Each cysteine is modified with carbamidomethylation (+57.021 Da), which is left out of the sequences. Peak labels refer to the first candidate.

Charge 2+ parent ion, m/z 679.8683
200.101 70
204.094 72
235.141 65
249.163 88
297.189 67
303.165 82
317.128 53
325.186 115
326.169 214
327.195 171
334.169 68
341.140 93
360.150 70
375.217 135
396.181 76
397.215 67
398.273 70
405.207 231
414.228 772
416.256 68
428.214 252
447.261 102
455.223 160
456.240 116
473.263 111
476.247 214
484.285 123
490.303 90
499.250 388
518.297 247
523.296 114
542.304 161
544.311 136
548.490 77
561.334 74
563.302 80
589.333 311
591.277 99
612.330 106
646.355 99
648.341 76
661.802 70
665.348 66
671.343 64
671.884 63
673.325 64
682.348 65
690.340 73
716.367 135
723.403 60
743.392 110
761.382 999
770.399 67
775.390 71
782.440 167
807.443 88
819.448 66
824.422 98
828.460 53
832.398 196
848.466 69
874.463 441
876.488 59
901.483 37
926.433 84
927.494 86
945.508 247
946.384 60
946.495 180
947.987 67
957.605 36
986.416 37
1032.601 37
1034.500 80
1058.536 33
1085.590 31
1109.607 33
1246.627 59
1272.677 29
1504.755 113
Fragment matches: 204.094 -> y(2) +NA; 414.228 -> y(4) +PI; 770.399 -> y(8); 447.261 -> b(4); 518.297 -> b(5) +A; 589.333 -> b(6) +A; 646.355 -> b(7) +G; 761.382 -> b(8) +D; 874.463 -> b(9) +L; 945.508 -> b(10) +A; 397.215 -> y(4)-NH3; 824.422 -> y(9)-NH3; 927.494 -> b(10)-H2O; 490.303 -> a(5); 200.101 -> int(AAG); 325.186 -> int(PIN)
Match: LAYVAAGDLAPINA, very strong
Formula: C62H99N15O19; Calculated monoisotopic mass: 1357.7242 Da; Error: -1.6 ppm; Bonds covered: 8 of 13; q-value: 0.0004; Order not shown by the fragments: L1-V4, P11-I12, N13-A14

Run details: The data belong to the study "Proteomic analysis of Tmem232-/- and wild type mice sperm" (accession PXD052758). This one is from Mus musculus. Recorded for this sample: material: sperm from caudal epididymis; time: 8 weeks old; multiplexed genotypes: Tmem232 knockout and wild type. Proteins were proteolysed with trypsin. Which instrument? timsTOF Pro. Multiply charged fragments may be listed at their singly charged m/z, since the data were charge-deconvoluted.